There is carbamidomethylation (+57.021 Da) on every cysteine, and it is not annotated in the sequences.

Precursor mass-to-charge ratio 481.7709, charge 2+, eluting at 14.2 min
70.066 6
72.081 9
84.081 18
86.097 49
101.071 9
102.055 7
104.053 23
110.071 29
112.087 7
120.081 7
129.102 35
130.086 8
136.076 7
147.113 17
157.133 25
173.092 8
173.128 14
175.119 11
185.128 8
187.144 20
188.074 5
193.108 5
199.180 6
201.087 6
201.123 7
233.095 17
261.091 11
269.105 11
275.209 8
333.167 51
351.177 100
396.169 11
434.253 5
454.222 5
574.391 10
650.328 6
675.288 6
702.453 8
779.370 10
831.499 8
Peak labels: 147.11: y1 | 275.21: y2 | 574.39: y5 | 702.45: y6 | 831.50: y7 | 261.09: b2 | 129.10: y1-H2O | 130.09: y1-NH3 | 233.10: a2 | 72.08: immonium V | 84.08: immonium K-NH3 | 86.10: immonium L/I | 101.07: immonium Q | 102.06: immonium E | 104.05: immonium M
Rank 1: MEQSLVKK
Confidence in the match: confident
Precursor mass error: +0.6 ppm
Share of listed intensity explained: 38%
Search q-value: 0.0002
Organism: Nasonia vitripennis
Measured neutral mass: 961.527 Da
Residues whose order the peaks leave open: S4-V6

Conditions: The analysed material came from Nasonia vitripennis. The peptides result from digestion with trypsin. The mass spectrometer was Q Exactive HF.